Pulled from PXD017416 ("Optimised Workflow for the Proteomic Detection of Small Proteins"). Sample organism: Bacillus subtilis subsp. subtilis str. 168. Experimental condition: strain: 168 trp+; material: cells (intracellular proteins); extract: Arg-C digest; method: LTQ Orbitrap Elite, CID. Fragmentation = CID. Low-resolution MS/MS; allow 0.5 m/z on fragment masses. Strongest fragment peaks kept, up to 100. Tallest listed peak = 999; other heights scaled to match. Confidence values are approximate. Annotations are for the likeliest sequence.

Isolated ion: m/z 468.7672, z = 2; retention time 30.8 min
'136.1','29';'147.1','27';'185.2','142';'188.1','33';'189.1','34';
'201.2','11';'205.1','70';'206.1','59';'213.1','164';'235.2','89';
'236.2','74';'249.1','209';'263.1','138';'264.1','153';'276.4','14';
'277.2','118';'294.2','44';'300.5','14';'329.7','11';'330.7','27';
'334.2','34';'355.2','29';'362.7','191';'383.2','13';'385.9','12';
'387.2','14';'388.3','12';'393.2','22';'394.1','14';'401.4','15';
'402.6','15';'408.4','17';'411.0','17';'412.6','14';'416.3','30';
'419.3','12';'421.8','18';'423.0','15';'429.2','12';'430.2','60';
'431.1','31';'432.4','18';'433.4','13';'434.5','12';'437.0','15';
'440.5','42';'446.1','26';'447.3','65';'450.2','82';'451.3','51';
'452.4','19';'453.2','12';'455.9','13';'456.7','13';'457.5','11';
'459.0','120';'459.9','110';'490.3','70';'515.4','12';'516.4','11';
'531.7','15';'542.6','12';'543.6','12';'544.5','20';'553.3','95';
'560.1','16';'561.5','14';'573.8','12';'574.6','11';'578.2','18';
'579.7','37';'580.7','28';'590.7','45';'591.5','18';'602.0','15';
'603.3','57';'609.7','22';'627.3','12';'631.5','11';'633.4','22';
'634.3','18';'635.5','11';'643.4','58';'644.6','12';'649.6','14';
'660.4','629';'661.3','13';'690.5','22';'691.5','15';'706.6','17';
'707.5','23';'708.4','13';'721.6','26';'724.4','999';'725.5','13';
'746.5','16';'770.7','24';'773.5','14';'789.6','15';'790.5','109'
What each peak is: 147.1 -> y1 | 185.2 -> a2 | 213.1 -> b2 | 277.2 -> y2-NH3 | 294.2 -> y2 | 362.7 -> y6 2+ | 393.2 -> y3 | 447.3 -> b4 | 490.3 -> y4 | 643.4 -> b6 | 644.6 -> b6 iso1 | 707.5 -> y6-NH3 | 708.4 -> y6-NH3 iso1 | 724.4 -> y6 | 725.5 -> y6 iso1 | 790.5 -> b7
Ranked matches:
#1 VLPHPVFQ, very strong
Mods: none
Calculated monoisotopic mass: 935.5229 Da
Mass error: -3.2 ppm
Intensity explained: 39%
Bond coverage: 5 of 7
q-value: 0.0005
Source protein: Uncharacterized protein YuaE (yuaE, O32078)
Position in protein: 123-130
Termini: one end was not made by the enzyme
Order not shown by the fragments: V1-L2, P3-H4